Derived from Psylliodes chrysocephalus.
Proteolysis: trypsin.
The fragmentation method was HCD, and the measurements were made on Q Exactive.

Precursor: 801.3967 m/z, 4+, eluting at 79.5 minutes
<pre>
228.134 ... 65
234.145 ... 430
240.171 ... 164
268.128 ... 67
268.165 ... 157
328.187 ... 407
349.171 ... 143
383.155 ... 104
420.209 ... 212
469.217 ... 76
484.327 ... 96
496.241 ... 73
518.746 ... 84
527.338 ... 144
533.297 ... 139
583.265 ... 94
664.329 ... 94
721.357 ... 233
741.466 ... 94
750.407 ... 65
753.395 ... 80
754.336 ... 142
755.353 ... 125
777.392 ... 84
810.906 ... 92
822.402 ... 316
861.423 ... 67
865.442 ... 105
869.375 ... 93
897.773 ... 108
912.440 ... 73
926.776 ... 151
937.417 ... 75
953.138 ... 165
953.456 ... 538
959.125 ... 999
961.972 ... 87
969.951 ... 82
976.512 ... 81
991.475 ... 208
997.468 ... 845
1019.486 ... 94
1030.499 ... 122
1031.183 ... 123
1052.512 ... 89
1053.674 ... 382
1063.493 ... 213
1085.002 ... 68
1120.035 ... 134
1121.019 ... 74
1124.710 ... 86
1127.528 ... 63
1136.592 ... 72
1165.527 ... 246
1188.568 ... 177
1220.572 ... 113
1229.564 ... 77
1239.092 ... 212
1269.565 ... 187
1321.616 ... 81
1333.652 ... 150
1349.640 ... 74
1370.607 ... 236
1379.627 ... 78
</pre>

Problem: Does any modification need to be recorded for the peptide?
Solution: Yes; carbamidomethylation on C19.

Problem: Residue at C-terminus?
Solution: K, that is, lysine.

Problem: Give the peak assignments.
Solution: 234.145 is y2, 328.187 is b3, 349.171 is y3, 420.209 is y4, 533.297 is y5, 664.329 is y6, 721.357 is y7, 754.336 is y14++, 822.402 is y8, 869.375 is y16++, 897.773 is y24+++, 926.776 is y25+++, 953.456 is y9, 959.125 is y26+++, 997.468 is y27+++, 1019.486 is b28+++, 1030.499 is y28+++, 1052.512 is y10, 1063.493 is y19++, 1120.035 is y20++, 1188.568 is y21++, 1239.092 is y22++, 1269.565 is y12, 1370.607 is y13

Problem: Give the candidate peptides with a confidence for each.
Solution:
  LVDPSTITHLFQLTEHTGC(cam)VMTGMIADSK [0.99]

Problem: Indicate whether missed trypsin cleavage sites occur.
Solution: No, none.

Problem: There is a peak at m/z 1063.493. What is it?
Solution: The peak at m/z 1063.493 is y19++: the last 19 residues (FQLTEHTGCVMTGMIADSK), charge 2+.

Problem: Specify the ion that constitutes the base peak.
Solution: The identity of the m/z 959.125 peak is y26+++: the last 26 residues (PSTITHLFQLTEHTGCVMTGMIADSK), charge 3+.

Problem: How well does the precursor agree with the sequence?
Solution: Expected m/z 801.3950; deviation +2.1 ppm.